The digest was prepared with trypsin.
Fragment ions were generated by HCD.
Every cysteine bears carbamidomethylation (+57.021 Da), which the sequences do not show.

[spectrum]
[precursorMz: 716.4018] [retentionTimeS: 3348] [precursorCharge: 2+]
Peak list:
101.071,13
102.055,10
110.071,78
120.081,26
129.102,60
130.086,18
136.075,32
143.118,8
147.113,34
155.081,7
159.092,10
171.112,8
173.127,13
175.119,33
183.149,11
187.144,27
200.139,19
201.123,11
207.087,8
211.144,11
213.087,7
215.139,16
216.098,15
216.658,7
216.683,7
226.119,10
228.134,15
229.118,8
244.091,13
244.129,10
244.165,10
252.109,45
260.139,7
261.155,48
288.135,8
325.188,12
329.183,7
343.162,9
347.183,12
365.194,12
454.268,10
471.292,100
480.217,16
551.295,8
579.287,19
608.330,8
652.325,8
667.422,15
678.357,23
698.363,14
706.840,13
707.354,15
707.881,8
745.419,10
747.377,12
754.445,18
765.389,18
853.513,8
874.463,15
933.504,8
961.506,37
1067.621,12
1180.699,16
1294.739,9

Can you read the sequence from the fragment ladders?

Neutral precursor mass: 1430.789 Da, from m/z 716.4018 at charge 2+.

From the C-terminus, the y series, with water plus one proton (19.018) as its origin:
y1 147.113: +128.095 = K
y2 261.155: +114.042 = N
y4 471.292: +210.137 = a gap consistent with L/I + P
y6 667.422: +196.130 = a gap consistent with P + V
y7 754.445: +87.023 = S
y8 853.513: +99.068 = V
y10 1067.621: +214.108 = a gap consistent with D + V
y11 1180.699: +113.078 = L/I
y12 1294.739: +114.040 = N
Whole peptide (MH+) minus the last y ion: 137.06 = H

Series: b; read from: N-terminus; start: a proton (1.007):
b2 252.109: +251.102 = a gap consistent with H + N
b3 365.194: +113.085 = L/I
b4 480.217: +115.023 = D
b5 579.287: +99.070 = V
b6 678.357: +99.070 = V
b7 765.389: +87.032 = S
b9 961.506: +196.117 = a gap consistent with P + V

These singly charged ions give only part of the sequence: HNLDVVS{196.117}{210.137}NK. I and L are not distinguished.

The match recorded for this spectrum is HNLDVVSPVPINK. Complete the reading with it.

PV weighs 196.121, for the gap of 196.117.
PI weighs 210.137, for the gap of 210.137.
Total: 1430.788 Da calculated, 1430.789 Da from the precursor.

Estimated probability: 99%
Annotation:
110.071	immonium H
129.102	y1-H2O
130.086	y1-NH3
147.113	y1
183.149	internal PI-CO
200.139	internal NL-CO
201.123	internal LD-CO
211.144	internal PI
228.134	internal NL
229.118	internal LD
244.129	y2-NH3
252.109	b2
261.155	y2
325.188	internal PIN
343.162	internal NLD
347.183	b3-H2O
365.194	b3
454.268	y4-NH3
471.292	y4
480.217	b4
551.295	a5
579.287	b5
667.422	y6
678.357	b6
707.881	p-NH3²⁺
747.377	b7-H2O
754.445	y7
765.389	b7
853.513	y8
961.506	b9
1067.621	y10
1180.699	y11
1294.739	y12